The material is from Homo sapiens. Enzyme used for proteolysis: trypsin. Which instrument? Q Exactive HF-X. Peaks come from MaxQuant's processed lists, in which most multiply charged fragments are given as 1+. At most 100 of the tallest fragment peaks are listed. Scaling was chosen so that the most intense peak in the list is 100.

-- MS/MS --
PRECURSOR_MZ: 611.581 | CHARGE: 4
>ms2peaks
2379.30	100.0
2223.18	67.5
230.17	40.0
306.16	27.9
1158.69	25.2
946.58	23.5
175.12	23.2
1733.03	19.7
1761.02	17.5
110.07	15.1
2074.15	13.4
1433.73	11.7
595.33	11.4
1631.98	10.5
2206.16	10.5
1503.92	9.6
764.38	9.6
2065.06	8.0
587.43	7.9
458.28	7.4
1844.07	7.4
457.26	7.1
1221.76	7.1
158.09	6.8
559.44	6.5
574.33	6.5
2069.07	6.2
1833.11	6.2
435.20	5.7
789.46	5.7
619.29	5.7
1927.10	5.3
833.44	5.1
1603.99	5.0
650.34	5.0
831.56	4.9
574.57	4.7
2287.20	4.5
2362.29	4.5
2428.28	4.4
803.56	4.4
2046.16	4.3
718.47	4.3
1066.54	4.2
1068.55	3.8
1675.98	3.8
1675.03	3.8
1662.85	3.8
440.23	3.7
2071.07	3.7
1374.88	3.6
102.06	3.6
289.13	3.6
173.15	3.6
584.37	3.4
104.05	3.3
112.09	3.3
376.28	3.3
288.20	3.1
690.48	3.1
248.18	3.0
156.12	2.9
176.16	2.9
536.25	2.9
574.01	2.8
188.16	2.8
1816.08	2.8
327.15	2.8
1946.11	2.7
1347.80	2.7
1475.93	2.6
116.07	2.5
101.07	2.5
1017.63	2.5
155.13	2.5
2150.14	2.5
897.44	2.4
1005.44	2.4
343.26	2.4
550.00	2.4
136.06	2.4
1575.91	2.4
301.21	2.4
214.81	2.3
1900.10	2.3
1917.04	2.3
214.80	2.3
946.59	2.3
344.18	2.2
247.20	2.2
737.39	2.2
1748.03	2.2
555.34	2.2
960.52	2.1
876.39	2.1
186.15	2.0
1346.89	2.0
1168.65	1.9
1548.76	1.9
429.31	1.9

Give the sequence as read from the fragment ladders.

The precursor's neutral mass is 2442.295 Da, given m/z 611.581 and charge 4+.

The y-ion series, read from the C-terminus, with a start of 19.018 (water plus a proton):
y1 175.12: +156.10 = R
y2 306.16: +131.04 = M
y3 435.20: +129.04 = E
y4 536.25: +101.05 = T
Intact peptide (MH+) less the final y ion: 1907.05 = a gap (residues unknown)

b series, N-terminal end first, starting from the mass of a proton (1.007):
b1 587.43: +586.42 = K(+229.16) with the terminal +229.16
b2 718.47: +131.04 = M
b3 831.56: +113.09 = L/I
b4 946.58: +115.02 = D
b5 1017.63: +71.05 = A
b6 1374.88: +357.25 = K(+229.16)
b7 1503.92: +129.04 = E
b8 1631.98: +128.06 = Q
b9 1761.02: +129.04 = E

Given the precursor mass, the b ion at 1761.02 and the y ion at 536.25 break bonds that are 147.04 apart: M(+15.99)

matched_peptide = (tmt)-K(tmt)MLDAK(tmt)EQEM(ox)TEMR; calculated_mass = 2442.289 Da. Caveat: nothing in these steps tells L from I.

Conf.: confident
Annotation: 101.07 Q immonium | 102.06 E immonium | 104.05 M immonium | 112.09 R-NH3 immonium | 158.09 y1-NH3+ | 175.12 y1+ | 230.17 tag ion | 289.13 y2-NH3+ | 306.16 y2+ | 435.20 y3+ | 536.25 y4+ | 559.44 a1+ | 587.43 b1+ | 619.29 y5-CH4SO+ | 690.48 a2+ | 718.47 b2+ | 803.56 a3+ | 831.56 b3+ | 876.39 y7-CH4SO+ | 946.58 b4+ | 1005.44 y8-CH4SO+ | 1017.63 b5+ | 1346.89 a6+ | 1374.88 b6+ | 1433.73 y10-CH4SO+ | 1475.93 a7+ | 1503.92 b7+ | 1548.76 y11-CH4SO+ | 1603.99 a8+ | 1631.98 b8+ | 1733.03 a9+ | 1761.02 b9+ | 1844.07 b10-CH4SO+ | 2074.15 b12-CH4SO+